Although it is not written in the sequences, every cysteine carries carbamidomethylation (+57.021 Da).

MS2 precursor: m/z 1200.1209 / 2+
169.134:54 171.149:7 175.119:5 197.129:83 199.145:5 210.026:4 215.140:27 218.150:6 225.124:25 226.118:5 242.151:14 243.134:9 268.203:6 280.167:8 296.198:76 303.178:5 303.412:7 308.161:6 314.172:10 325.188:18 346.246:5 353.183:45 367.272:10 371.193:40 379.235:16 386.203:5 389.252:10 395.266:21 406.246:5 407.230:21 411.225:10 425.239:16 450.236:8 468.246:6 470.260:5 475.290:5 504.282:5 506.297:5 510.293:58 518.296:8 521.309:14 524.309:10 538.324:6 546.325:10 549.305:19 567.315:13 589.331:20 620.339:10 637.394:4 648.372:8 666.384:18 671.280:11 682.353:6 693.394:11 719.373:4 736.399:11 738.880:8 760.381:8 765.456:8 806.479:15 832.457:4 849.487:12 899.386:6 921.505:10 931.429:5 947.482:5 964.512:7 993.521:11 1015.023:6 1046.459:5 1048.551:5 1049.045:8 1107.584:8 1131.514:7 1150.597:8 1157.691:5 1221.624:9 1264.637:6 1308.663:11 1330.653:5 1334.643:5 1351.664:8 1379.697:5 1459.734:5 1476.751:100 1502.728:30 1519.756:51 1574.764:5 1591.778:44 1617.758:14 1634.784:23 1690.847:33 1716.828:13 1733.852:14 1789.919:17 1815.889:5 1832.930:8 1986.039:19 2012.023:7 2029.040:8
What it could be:
* EIQPVVVDPASNWDLFAEK[+43.0058]AK, 0.85
Chemical formula: C109H167N27O34
Precursor error: +4.3 ppm
Cleavages seen: 17 of 20
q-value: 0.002
Residues the ladder does not order: E1-I2, P9-A10, A20-K21
Marked peaks: 296.198 (PVV internal) | 510.293 (PVVVD internal) | 1519.756 (y13) | 353.183 (b3-H2O) | 371.193 (b3) | 1502.728 (y13-NH3) | 215.140 (a2) | 225.124 (b2-H2O) | 1634.784 (y14) | 395.266 (PVVV internal) | 589.331 (y5) | 549.305 (b5-H2O) | 666.384 (b6) | 325.188 (QPV internal) | 1733.852 (y15) | 1617.758 (y14-NH3) | 1716.828 (y15-NH3) | 567.315 (b5) | 849.487 (y7) | 671.280 (PASNWD internal) | 736.399 (y6) | 411.225 (VVDP internal) | 314.172 (VVD internal) | 389.252 (y3) | 243.134 (b2) | 518.296 (y4) | 1832.930 (y16) | 450.236 (b4-H2O) | 765.456 (b7) | 648.372 (b6-H2O) | 1351.664 (y11) | 760.381 (y13++) | 1150.597 (y9) | 2029.040 (y18) | 964.512 (y8) | 2012.023 (y18-NH3) | 1015.023 (y18++) | 218.150 (y2) | 1264.637 (y10) | 468.246 (b4) | 1815.889 (y16-NH3) | 947.482 (y8-NH3) | 1334.643 (y11-NH3) | 832.457 (y7-NH3) | 719.373 (y6-NH3)

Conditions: Organism: Candidatus Nitrospira inopinata. The digestion used trypsin. Setup: Q Exactive HF, HCD.